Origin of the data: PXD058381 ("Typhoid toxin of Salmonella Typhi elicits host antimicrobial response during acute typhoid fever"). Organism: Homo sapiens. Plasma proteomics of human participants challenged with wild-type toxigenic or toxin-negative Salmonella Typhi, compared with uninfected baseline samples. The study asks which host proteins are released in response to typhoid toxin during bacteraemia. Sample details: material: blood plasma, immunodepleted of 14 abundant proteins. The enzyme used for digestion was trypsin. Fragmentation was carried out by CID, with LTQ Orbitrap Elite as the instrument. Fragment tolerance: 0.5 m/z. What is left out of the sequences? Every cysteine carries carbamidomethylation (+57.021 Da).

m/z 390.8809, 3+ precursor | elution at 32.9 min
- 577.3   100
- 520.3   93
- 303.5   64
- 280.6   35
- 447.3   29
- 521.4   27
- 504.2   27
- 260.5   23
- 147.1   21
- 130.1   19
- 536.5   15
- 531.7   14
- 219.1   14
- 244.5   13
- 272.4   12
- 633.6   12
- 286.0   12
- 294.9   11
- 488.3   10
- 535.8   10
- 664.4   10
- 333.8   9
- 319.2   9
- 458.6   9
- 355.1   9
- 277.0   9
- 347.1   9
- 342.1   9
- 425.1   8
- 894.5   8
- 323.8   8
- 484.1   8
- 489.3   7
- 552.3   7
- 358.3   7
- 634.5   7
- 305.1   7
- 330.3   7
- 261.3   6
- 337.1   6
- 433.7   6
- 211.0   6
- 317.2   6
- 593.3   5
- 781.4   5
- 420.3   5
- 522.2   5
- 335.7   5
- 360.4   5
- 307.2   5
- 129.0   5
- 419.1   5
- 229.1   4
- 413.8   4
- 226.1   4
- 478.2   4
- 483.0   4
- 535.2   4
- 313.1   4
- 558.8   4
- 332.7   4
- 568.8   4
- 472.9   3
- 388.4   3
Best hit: QGHNS(fo)VFLIK
Match probability: 80%
Could also be: (fo)-QGHNSVFLIK [10%]
Localization is not certain.
Taxon: Homo sapiens | Neutral mass: 1169.621 Da
Peak annotations under the best match:
m/z 147.1: y1 +K
m/z 520.3: y4 +FLI
m/z 425.1: y7++ +NS(fo)V
m/z 219.1: b4++
m/z 552.3: b5 +S(fo)
m/z 277.0: b5++
m/z 129.0: y1-H2O
m/z 130.1: y1-NH3
m/z 305.1: b3-H2O
m/z 419.1: b4-H2O
m/z 447.3: b8-H2O++
m/z 521.4: y4 13C